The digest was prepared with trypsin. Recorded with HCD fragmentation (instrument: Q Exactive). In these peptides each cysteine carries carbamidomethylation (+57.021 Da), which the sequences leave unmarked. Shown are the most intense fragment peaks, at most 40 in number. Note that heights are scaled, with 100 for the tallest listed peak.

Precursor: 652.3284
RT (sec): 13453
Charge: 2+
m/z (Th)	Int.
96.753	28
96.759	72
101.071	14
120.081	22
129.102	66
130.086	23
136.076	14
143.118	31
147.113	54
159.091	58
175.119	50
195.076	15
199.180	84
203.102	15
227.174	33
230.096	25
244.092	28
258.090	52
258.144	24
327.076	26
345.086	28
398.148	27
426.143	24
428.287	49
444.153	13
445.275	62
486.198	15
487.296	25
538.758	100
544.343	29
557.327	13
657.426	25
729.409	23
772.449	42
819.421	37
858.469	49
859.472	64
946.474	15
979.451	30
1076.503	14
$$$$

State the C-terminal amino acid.
K (lysine).

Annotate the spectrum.
y1 at 147.113; y4 at 445.275; y5 at 544.343; y6 at 657.426; y7 at 772.449; y1-H2O at 129.102; y1-NH3 at 130.086; y2-NH3 at 258.144; a2 at 203.102; immonium Q at 101.071; immonium W at 159.091

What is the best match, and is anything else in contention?
ETDWDLVGLQK
Confidence: very high, 99%
Apparently also in the isolation window: IIPCFDEPALK (2+), giving b2 at 227.174; y4 at 428.287; y5 at 557.327; y7 at 819.421; y8 at 979.451; y9 at 1076.503